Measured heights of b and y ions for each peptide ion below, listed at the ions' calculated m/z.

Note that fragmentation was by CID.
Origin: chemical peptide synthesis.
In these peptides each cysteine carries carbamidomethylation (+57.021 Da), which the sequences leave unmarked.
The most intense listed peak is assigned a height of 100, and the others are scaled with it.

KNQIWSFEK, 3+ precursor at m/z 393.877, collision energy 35
Mz=147.1128, rel=3, label=y1;
Mz=186.1055, rel=1, label=b3(2+);
Mz=212.1155, rel=4, label=y3(2+);
Mz=243.1452, rel=15, label=b2;
Mz=255.6316, rel=10, label=y4(2+);
Mz=276.1554, rel=2, label=y2;
Mz=335.6872, rel=64, label=b5(2+);
Mz=348.6712, rel=100, label=y5(2+);
Mz=371.2037, rel=25, label=b3;
Mz=379.2032, rel=15, label=b6(2+);
Mz=405.2133, rel=6, label=y6(2+);
Mz=423.2238, rel=13, label=y3;
Mz=452.7374, rel=11, label=b7(2+);
Mz=469.2425, rel=2, label=y7(2+);
Mz=484.2878, rel=36, label=b4;
Mz=510.2558, rel=75, label=y4;
Mz=517.2587, rel=53, label=b8(2+);
Mz=526.2640, rel=3, label=y8(2+);
Mz=670.3671, rel=4, label=b5;
Mz=696.3351, rel=39, label=y5

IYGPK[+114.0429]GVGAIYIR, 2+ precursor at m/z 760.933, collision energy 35
Mz=288.2030, rel=1, label=y2;
Mz=451.2664, rel=9, label=y3;
Mz=545.8220, rel=5, label=y9(2+);
Mz=564.3504, rel=5, label=y4;
Mz=594.3484, rel=41, label=y10(2+);
Mz=622.8591, rel=100, label=y11(2+);
Mz=635.3875, rel=3, label=y5;
Mz=673.3668, rel=7, label=b5;
Mz=673.8770, rel=2, label=b12(2+);
Mz=692.4090, rel=18, label=y6;
Mz=704.3908, rel=28, label=y12(2+);
Mz=730.3882, rel=2, label=b6;
Mz=791.4774, rel=4, label=y7;
Mz=829.4567, rel=7, label=b7;
Mz=848.4988, rel=22, label=y8;
Mz=886.4781, rel=1, label=b8;
Mz=957.5153, rel=3, label=b9;
Mz=1070.5994, rel=7, label=b10;
Mz=1090.6367, rel=2, label=y9;
Mz=1187.6896, rel=2, label=y10;
Mz=1233.6626, rel=1, label=b11;
Mz=1244.7109, rel=5, label=y11;
Mz=1346.7467, rel=2, label=b12

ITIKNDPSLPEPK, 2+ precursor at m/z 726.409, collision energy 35
Mz=244.1656, rel=16, label=y2;
Mz=343.1976, rel=3, label=b6(2+);
Mz=456.3181, rel=5, label=b4;
Mz=470.2609, rel=23, label=y4;
Mz=498.7535, rel=1, label=y9(2+);
Mz=570.3610, rel=2, label=b5;
Mz=583.3450, rel=3, label=y5;
Mz=604.8297, rel=1, label=b11(2+);
Mz=619.3430, rel=1, label=y11(2+);
Mz=653.3561, rel=2, label=b12(2+);
Mz=670.3770, rel=3, label=y6;
Mz=685.3879, rel=75, label=b6;
Mz=767.4298, rel=100, label=y7;
Mz=869.4727, rel=2, label=b8;
Mz=882.4567, rel=10, label=y8;
Mz=982.5568, rel=23, label=b9;
Mz=996.4996, rel=21, label=y9;
Mz=1079.6095, rel=1, label=b10;
Mz=1208.6521, rel=30, label=b11;
Mz=1305.7048, rel=2, label=b12